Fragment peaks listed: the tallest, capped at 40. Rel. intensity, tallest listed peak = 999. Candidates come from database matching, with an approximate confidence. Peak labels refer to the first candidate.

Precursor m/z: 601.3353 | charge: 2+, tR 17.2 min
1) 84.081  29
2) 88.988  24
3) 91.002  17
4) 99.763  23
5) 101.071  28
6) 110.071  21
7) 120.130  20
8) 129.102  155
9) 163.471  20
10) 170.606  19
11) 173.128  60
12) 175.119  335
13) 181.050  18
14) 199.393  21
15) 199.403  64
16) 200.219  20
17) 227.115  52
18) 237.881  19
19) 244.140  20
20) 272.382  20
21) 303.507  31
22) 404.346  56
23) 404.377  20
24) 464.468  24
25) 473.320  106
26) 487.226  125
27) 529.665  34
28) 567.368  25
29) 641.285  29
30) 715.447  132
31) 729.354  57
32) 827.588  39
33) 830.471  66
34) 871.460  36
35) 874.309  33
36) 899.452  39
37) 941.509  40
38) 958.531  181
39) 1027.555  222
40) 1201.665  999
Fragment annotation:
y1 175.119
y4 473.320
y6 715.447
y7 830.471
y8 958.531
b2 244.140
b4 487.226
b6 729.354
b8 899.452
b9 1027.555
y8-NH3 941.509
b2-NH3 227.115
a8 871.460
prec 1201.665
immonium K-NH3 84.081
immonium Q 101.071
Best match: SRQDIEVAKR
Confidence in the match: 99%
Other possibilities: none found
PTMs: none | Molecular formula: C49H88N18O17 | Calculated mass: 1200.6575 Da | Mass error: -1.2 ppm | Intensity explained: 75% | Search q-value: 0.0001 | Measured neutral mass: 1200.656 Da | Residues the ladder does not order: S1-R2, I5-E6, V7-A8

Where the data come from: Derived from Schistosoma mansoni. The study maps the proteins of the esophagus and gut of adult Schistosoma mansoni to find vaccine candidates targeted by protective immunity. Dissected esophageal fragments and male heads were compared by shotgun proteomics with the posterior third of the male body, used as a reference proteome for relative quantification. Cleavage enzyme: trypsin.